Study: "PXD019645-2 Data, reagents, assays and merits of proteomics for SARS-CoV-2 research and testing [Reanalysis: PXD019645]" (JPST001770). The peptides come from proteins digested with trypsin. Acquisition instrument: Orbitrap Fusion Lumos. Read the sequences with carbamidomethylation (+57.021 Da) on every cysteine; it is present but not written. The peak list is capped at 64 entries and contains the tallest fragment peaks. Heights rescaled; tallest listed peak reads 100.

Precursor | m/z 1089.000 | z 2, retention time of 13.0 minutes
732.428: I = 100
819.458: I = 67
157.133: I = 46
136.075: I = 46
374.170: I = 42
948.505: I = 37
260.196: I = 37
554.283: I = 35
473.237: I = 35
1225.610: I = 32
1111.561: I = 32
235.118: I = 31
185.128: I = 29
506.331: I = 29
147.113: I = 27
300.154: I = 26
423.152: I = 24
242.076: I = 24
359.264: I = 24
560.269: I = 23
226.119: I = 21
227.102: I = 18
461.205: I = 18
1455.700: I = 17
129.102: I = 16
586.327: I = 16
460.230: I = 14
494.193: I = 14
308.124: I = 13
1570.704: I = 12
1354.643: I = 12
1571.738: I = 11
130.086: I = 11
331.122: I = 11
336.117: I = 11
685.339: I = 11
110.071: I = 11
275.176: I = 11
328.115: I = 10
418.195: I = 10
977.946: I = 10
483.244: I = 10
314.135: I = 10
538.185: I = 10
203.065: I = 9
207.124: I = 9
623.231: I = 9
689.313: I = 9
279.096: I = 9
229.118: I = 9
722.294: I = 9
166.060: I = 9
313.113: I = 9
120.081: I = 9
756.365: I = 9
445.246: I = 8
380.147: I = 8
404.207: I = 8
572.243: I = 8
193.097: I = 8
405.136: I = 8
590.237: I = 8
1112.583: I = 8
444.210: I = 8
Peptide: ALDSGYDTENYESPEFVLK
Match confidence: 99%
Next best: nothing close
Formula: C97H141N21O36 | Monoisotopic mass: 2175.9848 Da | Matched intensity: 68% | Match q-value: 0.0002 | Observed mass: 2175.985 Da | Order taken from the database: A1-L2, S4-G5, P14-E15
Assigned peaks:
147.11,y1
260.20,y2
359.26,y3
506.33,y4
732.43,y6
819.46,y7
948.51,y8
1111.56,y9
1225.61,y10
1354.64,y11
1455.70,y12
1570.70,y13
185.13,b2
300.15,b3
444.21,b5
722.29,b7
129.10,y1-H2O
130.09,y1-NH3
157.13,a2
203.07,int(DS)
227.10,int(PE)
229.12,int(LD)
279.10,int(YD)
308.12,int(SGY)
314.14,int(ESP)
336.12,int(GYD)
374.17,int(PEF)
380.15,int(YDT)
423.15,int(DSGY)
461.21,int(SPEF)
473.24,int(PEFV)
120.08,imm. F
136.08,imm. Y